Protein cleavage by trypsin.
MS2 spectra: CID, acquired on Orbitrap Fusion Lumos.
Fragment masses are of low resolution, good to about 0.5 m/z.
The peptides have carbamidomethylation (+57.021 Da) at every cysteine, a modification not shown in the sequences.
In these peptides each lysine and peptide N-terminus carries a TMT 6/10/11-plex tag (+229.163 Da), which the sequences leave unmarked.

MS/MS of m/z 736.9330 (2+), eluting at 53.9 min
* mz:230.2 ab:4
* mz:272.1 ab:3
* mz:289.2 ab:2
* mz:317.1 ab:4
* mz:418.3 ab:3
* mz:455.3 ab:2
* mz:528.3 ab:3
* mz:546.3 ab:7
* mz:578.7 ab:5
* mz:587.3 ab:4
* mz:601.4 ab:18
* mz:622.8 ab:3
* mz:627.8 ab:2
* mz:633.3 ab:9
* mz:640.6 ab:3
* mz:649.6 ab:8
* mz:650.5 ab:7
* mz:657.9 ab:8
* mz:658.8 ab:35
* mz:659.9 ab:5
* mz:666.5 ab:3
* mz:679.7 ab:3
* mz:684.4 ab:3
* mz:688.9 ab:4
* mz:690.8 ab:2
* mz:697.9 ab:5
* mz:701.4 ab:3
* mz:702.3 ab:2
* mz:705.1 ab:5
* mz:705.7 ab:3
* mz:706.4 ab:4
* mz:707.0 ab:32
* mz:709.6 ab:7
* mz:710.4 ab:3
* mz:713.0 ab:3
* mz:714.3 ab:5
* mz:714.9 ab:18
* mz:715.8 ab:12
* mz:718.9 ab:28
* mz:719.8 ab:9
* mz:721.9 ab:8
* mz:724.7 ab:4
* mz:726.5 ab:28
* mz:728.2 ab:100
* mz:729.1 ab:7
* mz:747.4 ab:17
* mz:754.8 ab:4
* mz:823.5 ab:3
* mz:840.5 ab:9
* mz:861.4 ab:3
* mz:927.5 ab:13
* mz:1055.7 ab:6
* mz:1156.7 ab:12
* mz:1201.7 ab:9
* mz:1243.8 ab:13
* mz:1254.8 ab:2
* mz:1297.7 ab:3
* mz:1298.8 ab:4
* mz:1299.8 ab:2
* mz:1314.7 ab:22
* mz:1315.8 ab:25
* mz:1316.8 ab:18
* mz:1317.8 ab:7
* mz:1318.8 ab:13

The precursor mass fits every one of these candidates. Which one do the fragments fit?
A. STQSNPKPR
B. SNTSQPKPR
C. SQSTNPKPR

STQSNPKPR (A). Matched b and y ions stand at 17 for A, 10 for B and 12 for C.

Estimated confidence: 0.99
Ion assignments: y2 272.1, a1 289.2, b1 317.1, b2 418.3, b3 546.3, b7²⁺ 601.4, b4 633.3, y4 726.5, parent-H2O²⁺ 728.2, b5 747.4, y5-NH3 823.5, y5 840.5, y6 927.5, y7 1055.7, y8 1156.7, b7 1201.7, b8 1298.8, b8 iso1 1299.8